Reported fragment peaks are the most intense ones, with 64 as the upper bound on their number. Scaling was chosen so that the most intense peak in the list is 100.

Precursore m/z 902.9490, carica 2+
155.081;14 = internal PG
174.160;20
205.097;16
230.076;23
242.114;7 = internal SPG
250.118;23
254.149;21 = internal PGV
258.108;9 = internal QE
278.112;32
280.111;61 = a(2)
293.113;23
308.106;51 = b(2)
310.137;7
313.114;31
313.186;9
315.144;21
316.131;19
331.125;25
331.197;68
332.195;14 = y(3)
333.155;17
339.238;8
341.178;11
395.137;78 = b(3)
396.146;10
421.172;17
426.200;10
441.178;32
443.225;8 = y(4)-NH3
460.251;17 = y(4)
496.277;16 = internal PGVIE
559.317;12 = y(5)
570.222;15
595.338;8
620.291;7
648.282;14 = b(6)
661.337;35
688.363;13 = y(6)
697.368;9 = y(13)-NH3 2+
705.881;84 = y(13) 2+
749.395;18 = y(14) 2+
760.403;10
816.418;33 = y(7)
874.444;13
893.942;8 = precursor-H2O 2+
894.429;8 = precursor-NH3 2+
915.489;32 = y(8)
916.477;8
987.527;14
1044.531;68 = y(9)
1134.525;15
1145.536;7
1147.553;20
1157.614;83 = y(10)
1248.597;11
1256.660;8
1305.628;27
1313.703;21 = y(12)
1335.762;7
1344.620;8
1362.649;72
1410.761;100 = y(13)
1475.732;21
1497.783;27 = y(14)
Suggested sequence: C[+57.0215]FSPGVIEVQEVQGQK (0.99)
Modified residues: carbamidomethylation on C1
Elemental formula: C78H125N21O26S
Matched intensity: 53%
Residues whose order the peaks leave open: C1-F2, G5-V6, G14-K16
Looks chimeric with: NDTLGGTC[+57.0215]LNVGC[+57.0215]IPSK (2+), giving 230.08 b(2), 331.13 b(3), 331.20 y(3), 661.34 y(6), 760.40 y(7), 874.44 y(8), 987.53 y(9), 1147.55 y(10), 1248.60 y(11), 1305.63 y(12), 1362.65 y(13), 1475.73 y(14)

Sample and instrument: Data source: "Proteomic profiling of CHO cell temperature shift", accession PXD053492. Sampled organism(s): Cricetulus griseus. Experimental condition: strain: CHO-K1 (monoclonal antibody producing); material: cells; medium: SFM-II; treatment: 37 °C (no shift). The protease here was trypsin. Acquisition: HCD on Orbitrap Eclipse.